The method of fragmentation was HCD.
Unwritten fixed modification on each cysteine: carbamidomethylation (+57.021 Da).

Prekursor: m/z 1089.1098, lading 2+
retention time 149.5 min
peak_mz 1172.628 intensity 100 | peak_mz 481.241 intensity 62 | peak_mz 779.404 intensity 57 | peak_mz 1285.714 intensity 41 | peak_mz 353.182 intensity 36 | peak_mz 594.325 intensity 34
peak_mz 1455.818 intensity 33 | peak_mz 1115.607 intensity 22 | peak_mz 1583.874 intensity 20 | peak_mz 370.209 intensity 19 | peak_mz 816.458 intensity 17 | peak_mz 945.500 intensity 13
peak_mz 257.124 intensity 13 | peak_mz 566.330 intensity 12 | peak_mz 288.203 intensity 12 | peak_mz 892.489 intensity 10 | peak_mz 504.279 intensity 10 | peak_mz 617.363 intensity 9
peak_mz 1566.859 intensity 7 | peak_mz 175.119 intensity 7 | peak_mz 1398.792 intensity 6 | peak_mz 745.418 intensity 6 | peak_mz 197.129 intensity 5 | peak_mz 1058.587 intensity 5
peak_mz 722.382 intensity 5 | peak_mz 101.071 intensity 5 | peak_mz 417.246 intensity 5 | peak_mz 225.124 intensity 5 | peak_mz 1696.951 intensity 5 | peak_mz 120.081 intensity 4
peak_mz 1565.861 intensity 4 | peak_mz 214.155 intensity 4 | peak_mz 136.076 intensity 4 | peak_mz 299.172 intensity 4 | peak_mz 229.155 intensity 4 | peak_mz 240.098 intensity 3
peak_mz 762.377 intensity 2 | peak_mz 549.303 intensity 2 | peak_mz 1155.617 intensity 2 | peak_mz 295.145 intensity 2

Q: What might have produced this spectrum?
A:
  (pyro)-QLQQIQGLIGGLEAQLSELR: fairly confident

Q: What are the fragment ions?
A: 175.119 y1, 288.203 y2, 417.246 y3, 504.279 y4, 617.363 y5, 745.418 y6, 816.458 y7, 945.500 y8, 1058.587 y9, 1115.607 y10, 1172.628 y11, 1285.714 y12, 1398.792 y13, 1455.818 y14, 1583.874 y15, 1696.951 y16, 225.124 b2, 353.182 b3, 481.241 b4, 594.325 b5, 722.382 b6, 779.404 b7, 892.489 b8, 549.303 y10-18(2+), 1565.861 y15-18, 1566.859 y15-17, 762.377 b7-17, 197.129 a2, 566.330 a5, 257.124 int. QQ, 299.172 int. IQG, 370.209 int. LQQ, 101.071 imm(Q)

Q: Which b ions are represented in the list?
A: b2, b3, b4, b5, b6, b7 and b8.

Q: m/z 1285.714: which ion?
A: m/z: 1285.714 | Ion: y12 | Description: the last 12 residues (IGGLEAQLSELR), charge 1+